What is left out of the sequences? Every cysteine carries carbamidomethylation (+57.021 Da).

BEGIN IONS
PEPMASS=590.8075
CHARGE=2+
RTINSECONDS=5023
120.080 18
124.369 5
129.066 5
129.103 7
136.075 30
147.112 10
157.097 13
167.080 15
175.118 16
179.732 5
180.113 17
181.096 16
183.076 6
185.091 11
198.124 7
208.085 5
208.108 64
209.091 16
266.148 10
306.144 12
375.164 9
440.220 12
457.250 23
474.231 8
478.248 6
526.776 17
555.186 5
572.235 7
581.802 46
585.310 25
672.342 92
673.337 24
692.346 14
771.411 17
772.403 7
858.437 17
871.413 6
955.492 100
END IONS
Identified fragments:
175.118 y1+
457.250 y4+
585.310 y6+
672.342 y7+
771.411 y8+
858.437 y9+
955.492 y10+
478.248 y10++
526.776 y11++
440.220 y4-NH3+
208.108 b2-H2O+
209.091 b2-NH3+
306.144 b3-NH3+
198.124 a2+
581.802 precursor-H2O++
129.066 internal GA
157.097 internal PS-CO
167.080 internal PS-H2O
185.091 internal PS
Suggested sequence: QPPSVSGAPGQR, confident, 99%
Mods: none
Molecular formula: C49H81N17O17
Calculated monoisotopic mass: 1179.5996 Da
Error: +0.7 ppm
Cleavages seen: 8 of 11
Residues whose order the peaks leave open: G7-A8, P9-Q11

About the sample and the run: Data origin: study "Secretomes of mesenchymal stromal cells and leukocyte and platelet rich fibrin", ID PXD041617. The sample originates from Homo sapiens. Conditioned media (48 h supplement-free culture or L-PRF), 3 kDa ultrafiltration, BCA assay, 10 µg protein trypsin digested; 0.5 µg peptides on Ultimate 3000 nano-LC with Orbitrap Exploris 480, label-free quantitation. Sample conditions: material: L-PRF conditioned medium; extract: conditioned medium, 3 kDa ultrafiltration. The digest was prepared with trypsin. The peptide ions were fragmented by HCD.